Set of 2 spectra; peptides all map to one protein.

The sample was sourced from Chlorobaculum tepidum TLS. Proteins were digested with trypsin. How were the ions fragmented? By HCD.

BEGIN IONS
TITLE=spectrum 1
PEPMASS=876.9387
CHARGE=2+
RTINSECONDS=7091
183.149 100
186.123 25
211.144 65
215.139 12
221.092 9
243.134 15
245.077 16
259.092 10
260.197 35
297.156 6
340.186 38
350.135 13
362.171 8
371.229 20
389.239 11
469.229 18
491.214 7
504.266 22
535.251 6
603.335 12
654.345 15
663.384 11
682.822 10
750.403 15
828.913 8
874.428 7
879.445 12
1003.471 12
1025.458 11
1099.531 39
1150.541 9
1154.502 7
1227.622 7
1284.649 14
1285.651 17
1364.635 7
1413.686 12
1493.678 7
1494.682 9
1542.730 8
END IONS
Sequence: PLEEGKGYEFVDEIK (confident)
Assignments: 183.149: a(2)+, 211.144: b(2)+, 1099.531: y(9)+, 340.186: b(3)+, 260.197: y(2)+, 186.123: int. GK, 504.266: y(4)+, 371.229: y(3)-H2O+, 469.229: b(4)+, 1285.651: y(11)+ 13C, 245.077: int. DE, 750.403: y(6)+, 243.134: int. LE, 654.345: b(6)+, 1284.649: y(11)+, 350.135: int. GYE, 215.139: int. LE-CO, 879.445: y(7)+, 1413.686: y(12)+, 1003.471: b(9)+, 603.335: y(5)+, 389.239: y(3)+, 682.822: b(12)++, 259.092: int. EE, 1494.682: b(13)+ 13C, 1150.541: b(10)+, 221.092: int. GY, 1542.730: y(13)+, 362.171: int. FVD, 874.428: b(8)+, 1227.622: y(10)+, 1493.678: b(13)+, 491.214: int. EFVD, 1364.635: b(12)+

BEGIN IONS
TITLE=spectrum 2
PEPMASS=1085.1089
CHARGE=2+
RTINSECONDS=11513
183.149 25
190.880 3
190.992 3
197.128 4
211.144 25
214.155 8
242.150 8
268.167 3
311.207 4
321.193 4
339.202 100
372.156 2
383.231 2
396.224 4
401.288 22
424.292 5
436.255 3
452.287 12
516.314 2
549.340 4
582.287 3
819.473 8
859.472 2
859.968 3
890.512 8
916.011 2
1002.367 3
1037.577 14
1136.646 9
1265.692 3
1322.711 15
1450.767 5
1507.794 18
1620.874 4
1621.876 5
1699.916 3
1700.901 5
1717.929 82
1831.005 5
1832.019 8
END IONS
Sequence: PIQIPIGQGEVFAGFVDLIR (confident)
Assignments: 339.202: b(3)+, 1717.929: y(16)+, 211.144: b(2)+, 183.149: a(2)+, 401.288: y(3)+, 1507.794: y(14)+, 1322.711: y(12)+, 1037.577: y(9)+, 452.287: b(4)+, 1136.646: y(10)+, 242.150: int. IQ, 890.512: y(8)+, 214.155: int. IQ-CO, 1832.019: y(17)+ 13C, 819.473: y(7)+, 1700.901: y(16)-NH3+, 1831.005: y(17)+, 1621.876: y(15)+ 13C, 424.292: a(4)+, 1450.767: y(13)+, 549.340: b(5)+, 396.224: int. PIGQ, 311.207: a(3)+, 321.193: b(3)-H2O+, 1620.874: y(15)+, 859.968: y(16)++ 13C, 582.287: int. PIGQGE, 1699.916: y(16)-H2O+, 1265.692: y(11)+, 268.167: int. PIG, 516.314: y(4)+, 916.011: y(17)++, 859.472: y(16)++

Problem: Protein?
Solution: Elongation factor G (fusA-1, Q8KAG9).

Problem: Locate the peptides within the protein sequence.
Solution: PIQIPIGQGEVFAGFVDLIR (170-189), PLEEGKGYEFVDEIK (523-537).

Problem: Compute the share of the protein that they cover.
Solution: Coverage 5% (35/704 residues).